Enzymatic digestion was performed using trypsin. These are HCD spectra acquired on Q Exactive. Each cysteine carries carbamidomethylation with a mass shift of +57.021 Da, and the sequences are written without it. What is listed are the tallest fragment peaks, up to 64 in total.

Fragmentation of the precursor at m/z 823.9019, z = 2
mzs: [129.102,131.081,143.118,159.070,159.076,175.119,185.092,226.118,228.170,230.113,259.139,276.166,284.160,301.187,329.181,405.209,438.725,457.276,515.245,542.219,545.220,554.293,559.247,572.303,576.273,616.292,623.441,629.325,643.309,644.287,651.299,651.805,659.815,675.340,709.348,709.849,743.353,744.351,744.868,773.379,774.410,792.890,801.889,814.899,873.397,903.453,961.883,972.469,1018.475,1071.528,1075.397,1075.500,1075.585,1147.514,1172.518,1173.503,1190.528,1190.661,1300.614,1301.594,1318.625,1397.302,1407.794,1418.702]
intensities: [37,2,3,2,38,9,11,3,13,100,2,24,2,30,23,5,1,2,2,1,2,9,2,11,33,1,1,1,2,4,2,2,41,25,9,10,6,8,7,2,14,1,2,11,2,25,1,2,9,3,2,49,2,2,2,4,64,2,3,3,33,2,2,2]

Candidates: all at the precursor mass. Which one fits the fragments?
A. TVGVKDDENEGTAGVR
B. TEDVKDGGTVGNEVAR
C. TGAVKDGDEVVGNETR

C - TGAVKDGDEVVGNETR. Compare the matched b and y ions: 2 for A, 3 for B and 25 for C.

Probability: 0.99
Explained peaks: 175.119 is y1; 276.166 is y2; 405.209 is y3; 576.273 is y5; 675.340 is y6; 774.410 is y7; 903.453 is y8; 1018.475 is y9; 1075.500 is y10; 1190.528 is y11; 1318.625 is y12; 659.815 is y12++; 709.348 is y13++; 744.868 is y14++; 773.379 is y15++; 159.076 is b2; 230.113 is b3; 329.181 is b4; 457.276 is b5; 572.303 is b6; 629.325 is b7; 744.351 is b8; 873.397 is b9; 972.469 is b10; 1071.528 is b11; 259.139 is y2-NH3; 559.247 is y5-NH3; 1172.518 is y11-H2O; 1173.503 is y11-NH3; 1300.614 is y12-H2O; 1301.594 is y12-NH3; 651.299 is y12-NH3++; 554.293 is b6-H2O; 131.081 is a2; 301.187 is a4; 814.899 is p-H2O++; 228.170 is internal VK; 651.805 is y12-NH3++ isotope; 709.849 is y13++ isotope